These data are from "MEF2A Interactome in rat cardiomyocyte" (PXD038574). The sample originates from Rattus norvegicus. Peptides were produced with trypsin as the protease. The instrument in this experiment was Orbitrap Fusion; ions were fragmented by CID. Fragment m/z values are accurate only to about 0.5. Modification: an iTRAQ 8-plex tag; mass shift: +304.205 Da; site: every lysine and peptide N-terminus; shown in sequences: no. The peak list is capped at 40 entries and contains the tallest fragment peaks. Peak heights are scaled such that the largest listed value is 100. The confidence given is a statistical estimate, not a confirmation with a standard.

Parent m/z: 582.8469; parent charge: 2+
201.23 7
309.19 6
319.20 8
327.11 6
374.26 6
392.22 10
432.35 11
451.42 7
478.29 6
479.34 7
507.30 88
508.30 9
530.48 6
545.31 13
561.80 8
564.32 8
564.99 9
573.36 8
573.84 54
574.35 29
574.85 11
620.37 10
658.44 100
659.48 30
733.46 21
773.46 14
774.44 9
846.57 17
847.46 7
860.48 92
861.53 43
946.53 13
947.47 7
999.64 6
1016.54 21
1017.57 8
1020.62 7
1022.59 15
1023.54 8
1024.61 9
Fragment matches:
mz,ion
319.20,y3
432.35,y4
545.31,y5
658.44,y6
773.46,y7
392.22,b1
507.30,b2
620.37,b3
733.46,b4
846.57,b5
479.34,a2
573.84,p-18^2
508.30,b2+i
659.48,y6+i
774.44,y7+i
847.46,b5+i
ID: SDLLLSGR
Chance of being right: 0.99
Elemental formula: C43[13C]7H89N14[15N]O16
Calculated mass: 1163.6817 Da
Intensity explained: 54%
Neutral mass: 1163.679 Da